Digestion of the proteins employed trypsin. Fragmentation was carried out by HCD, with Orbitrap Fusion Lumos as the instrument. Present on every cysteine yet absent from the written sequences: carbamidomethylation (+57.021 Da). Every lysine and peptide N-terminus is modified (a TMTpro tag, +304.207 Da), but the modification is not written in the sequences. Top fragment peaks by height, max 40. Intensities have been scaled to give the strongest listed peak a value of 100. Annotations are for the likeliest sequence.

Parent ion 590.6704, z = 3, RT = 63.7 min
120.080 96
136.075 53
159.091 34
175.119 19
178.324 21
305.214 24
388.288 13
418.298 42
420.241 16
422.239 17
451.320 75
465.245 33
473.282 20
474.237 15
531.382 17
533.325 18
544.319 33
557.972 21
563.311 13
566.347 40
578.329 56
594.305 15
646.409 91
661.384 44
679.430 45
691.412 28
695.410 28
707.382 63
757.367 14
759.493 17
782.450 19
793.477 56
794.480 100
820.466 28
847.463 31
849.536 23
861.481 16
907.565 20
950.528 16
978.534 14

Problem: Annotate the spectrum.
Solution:
175.119 → y1
473.282 → y4
544.319 → y5
707.382 → y6
820.466 → y7
978.534 → y9
465.245 → b1
578.329 → b2
691.412 → b3
950.528 → b6
861.481 → b5-H2O
136.075 → immonium Y
305.214 → whole tag

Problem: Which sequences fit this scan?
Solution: CLLTSAIYALQGR
Confidence: 0.90

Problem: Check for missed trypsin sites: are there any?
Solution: It has none.

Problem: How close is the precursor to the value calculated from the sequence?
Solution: Using the theoretical m/z of 590.6683, one obtains an error of +3.6 ppm.